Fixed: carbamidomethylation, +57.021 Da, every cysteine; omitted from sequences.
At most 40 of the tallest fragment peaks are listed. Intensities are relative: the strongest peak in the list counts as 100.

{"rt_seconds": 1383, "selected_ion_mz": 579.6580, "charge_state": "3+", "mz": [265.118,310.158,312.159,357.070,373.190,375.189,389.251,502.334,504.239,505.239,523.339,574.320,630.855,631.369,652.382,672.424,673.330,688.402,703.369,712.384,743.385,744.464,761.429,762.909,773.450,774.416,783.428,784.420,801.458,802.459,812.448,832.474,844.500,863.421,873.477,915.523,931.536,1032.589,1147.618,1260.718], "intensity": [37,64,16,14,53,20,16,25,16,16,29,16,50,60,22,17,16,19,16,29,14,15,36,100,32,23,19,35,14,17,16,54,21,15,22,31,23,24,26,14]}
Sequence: LVTYLDTVAGKCAVVK
Match confidence: 99%
Modifications: only the fixed ones
Molecular formula: C78H133N19O23S
Share of listed intensity explained: 36%
Backbone bonds with an ion: 9 of 15
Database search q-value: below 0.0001
Protein: Phosphatidylserine decarboxylase proenzyme (psd, Q1D614)
Residues: 184-199
Protein's organism: Myxococcus xanthus
Fragment ions: 574.320: y11++, 630.855: y12++, 703.369: y13-H2O++, 712.384: y13++, 761.429: y7+, 762.909: y14++, 812.448: y15++, 832.474: y8+, 931.536: y9+, 1032.589: y10+, 1147.618: y11+, 1260.718: y12+

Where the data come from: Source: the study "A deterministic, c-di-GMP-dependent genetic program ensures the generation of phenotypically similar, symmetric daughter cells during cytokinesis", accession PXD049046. In terms of species, the sample is from Myxococcus xanthus. Sample details: material: cells; treatment: biotin 100 µM and cephalexin 35 µg/ml; time: 4 h; medium: 1% CTT liquid medium; extract: streptavidin enrichment of biotinylated proteins, on-bead tryptic digest. For digestion, trypsin was used. Instrument = Orbitrap Exploris 480; fragmentation = HCD.